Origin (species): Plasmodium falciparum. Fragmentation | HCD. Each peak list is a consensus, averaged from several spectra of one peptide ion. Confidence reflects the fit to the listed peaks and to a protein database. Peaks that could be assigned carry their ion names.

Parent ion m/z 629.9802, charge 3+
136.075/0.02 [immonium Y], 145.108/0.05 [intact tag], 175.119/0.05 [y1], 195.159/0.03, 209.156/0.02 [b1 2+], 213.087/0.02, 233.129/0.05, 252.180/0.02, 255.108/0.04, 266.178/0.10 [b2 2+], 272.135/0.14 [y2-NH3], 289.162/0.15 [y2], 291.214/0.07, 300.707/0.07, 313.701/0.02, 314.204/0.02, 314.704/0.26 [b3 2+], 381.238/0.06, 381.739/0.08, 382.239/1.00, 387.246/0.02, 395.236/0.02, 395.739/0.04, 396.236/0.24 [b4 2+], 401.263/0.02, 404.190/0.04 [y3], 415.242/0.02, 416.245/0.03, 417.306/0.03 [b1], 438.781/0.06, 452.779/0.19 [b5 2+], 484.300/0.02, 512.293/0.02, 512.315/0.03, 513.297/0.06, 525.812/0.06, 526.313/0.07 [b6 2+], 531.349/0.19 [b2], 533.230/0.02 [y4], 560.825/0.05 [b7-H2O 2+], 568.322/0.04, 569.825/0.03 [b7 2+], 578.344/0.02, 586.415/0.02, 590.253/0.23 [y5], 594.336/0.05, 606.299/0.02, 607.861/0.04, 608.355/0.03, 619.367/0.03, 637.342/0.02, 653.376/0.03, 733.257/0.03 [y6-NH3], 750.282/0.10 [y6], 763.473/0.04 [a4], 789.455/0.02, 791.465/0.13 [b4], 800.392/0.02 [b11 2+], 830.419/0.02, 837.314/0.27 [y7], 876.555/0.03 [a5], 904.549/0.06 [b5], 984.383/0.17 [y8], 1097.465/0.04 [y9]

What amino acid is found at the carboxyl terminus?
R, arginine.

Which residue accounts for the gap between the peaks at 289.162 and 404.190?
Observed 115.028, residue mass 115.027, matched to aspartate (D).

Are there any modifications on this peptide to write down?
Yes, list an iTRAQ 4-plex tag on the N-terminus, an iTRAQ 4-plex tag on K1 and carbamidomethylation on C8.

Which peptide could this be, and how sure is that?
[iTRAQ4plex]-K[iTRAQ4plex]NPYLFSC[Carbamidomethyl]GEDNR
Confidence in the match: 99%

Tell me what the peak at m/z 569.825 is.
m/z 569.825 is identified as b7 2+, representing the first 7 residues (KNPYLFS), charge 2+.

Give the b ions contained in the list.
b1, b2, b3, b4, b5, b6, b7 and b11.

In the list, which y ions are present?
y1, y2, y3, y4, y5, y6, y7, y8 and y9.